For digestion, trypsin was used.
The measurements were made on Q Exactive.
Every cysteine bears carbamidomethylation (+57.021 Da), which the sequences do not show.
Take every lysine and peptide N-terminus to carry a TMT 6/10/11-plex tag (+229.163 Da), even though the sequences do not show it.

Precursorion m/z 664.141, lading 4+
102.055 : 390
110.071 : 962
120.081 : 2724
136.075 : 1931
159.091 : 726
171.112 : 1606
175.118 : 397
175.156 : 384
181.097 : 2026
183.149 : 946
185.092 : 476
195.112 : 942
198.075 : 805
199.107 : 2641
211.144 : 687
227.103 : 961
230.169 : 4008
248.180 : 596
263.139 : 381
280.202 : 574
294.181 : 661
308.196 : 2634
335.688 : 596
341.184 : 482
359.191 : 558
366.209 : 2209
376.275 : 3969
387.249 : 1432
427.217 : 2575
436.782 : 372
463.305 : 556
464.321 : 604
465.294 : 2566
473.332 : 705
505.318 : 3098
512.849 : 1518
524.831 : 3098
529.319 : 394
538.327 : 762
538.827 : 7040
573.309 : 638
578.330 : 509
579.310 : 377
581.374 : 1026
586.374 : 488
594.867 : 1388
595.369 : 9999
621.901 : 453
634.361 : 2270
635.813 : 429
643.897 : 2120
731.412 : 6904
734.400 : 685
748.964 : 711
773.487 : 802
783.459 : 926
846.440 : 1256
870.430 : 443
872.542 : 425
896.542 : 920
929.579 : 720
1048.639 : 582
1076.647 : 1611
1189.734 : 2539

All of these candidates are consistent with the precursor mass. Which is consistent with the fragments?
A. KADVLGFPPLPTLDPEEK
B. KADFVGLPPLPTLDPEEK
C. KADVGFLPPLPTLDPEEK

C - KADVGFLPPLPTLDPEEK.

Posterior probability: 99%
Fragment matches: 102.055 (immonium E) | 120.081 (immonium F) | 171.112 (int(PT-CO)) | 181.097 (int(PT-H2O)) | 183.149 (int(LP-CO)) | 195.112 (int(PP)) | 199.107 (int(PT)) | 211.144 (int(LP)) | 227.103 (int(PE)) | 230.169 (intact tag) | 308.196 (int(LPP)) | 366.209 (y4^2) | 376.275 (y1) | 387.249 (b3^2) | 427.217 (int(PTLD)) | 436.782 (b4^2) | 465.294 (b5^2) | 505.318 (y2) | 538.827 (b6^2) | 579.310 (y8^2) | 595.369 (b7^2) | 634.361 (y3) | 643.897 (b8^2) | 731.412 (y4) | 748.964 (b10^2) | 773.487 (b3) | 846.440 (y5) | 929.579 (b5) | 1076.647 (b6) | 1189.734 (b7)